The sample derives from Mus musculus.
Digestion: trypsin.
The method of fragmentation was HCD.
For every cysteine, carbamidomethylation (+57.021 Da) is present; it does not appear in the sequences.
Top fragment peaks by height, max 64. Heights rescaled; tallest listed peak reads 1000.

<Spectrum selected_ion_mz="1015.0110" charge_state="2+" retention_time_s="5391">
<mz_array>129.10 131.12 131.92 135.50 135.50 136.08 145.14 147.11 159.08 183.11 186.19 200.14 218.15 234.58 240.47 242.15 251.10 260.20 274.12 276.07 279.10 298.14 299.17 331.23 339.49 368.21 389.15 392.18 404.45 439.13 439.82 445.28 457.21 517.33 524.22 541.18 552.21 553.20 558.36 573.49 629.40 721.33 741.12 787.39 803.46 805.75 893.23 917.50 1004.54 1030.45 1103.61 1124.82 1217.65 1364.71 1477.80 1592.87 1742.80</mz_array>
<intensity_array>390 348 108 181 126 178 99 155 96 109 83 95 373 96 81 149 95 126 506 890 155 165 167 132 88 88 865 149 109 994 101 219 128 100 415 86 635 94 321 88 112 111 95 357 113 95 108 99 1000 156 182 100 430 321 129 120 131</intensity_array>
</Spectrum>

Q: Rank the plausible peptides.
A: ICDYLFNVSNSSALNLAK - very high

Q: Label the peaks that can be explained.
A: 129.10: y1-H2O | 136.08: immonium Y | 147.11: y1 | 159.08: int. SA | 200.14: y2-H2O | 218.15: y2 | 251.10: int. DY-CO | 274.12: b2 | 276.07: int. CD | 279.10: int. DY | 299.17: int. ALN | 331.23: y3 | 389.15: b3 | 392.18: int. DYL | 439.13: int. CDY | 445.28: y4 | 524.22: a4 | 552.21: b4 | 558.36: y5 | 629.40: y6 | 803.46: y8 | 917.50: y9 | 1004.54: y10 | 1103.61: y11 | 1217.65: y12 | 1364.71: y13 | 1477.80: y14

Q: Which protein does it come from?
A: Double-stranded RNA-specific adenosine deaminase (Adar, Q99MU3), residues 256 to 273.